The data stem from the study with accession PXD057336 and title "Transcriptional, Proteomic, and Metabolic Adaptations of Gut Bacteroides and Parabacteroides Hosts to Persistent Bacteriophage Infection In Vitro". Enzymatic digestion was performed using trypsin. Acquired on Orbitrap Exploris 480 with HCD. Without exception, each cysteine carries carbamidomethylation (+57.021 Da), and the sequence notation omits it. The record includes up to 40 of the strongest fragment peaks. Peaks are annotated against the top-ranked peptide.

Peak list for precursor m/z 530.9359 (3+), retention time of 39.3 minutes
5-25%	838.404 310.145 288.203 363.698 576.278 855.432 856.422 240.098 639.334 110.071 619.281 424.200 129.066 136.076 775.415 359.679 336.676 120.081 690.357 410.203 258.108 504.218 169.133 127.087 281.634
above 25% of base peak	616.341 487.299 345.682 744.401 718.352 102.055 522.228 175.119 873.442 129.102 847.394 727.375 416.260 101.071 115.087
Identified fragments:
- 175.119: y1 +R
- 288.203: y2 +I
- 416.260: y3 +Q
- 487.299: y4 +A
- 616.341: y5 +E
- 744.401: y6 +Q
- 873.442: y7 +E
- 522.228: b5
- 619.281: b6 +P
- 310.145: b6++
- 718.352: b7 +V
- 359.679: b7++
- 847.394: b8 +E
- 424.200: b8++
- 727.375: y6-NH3
- 363.698: y6-H2O++
- 855.432: y7-H2O
- 856.422: y7-NH3
- 504.218: b5-H2O
- 127.087: a2
- 690.357: a7
- 240.098: EQ-H2O internal
- 258.108: EQ internal
- 101.071: Imm-Q
- 102.055: Imm-E
- 110.071: Imm-H
Peptide call: GPTHEPVEQEAQIR
Confidence: 99%
Formula: C67H107N21O24; Error: +3.8 ppm; Share of listed intensity explained: 74%; Backbone bonds with an ion: 9 of 13; Precursor neutral mass: 1589.786 Da; Residues whose order the peaks leave open: G1-E5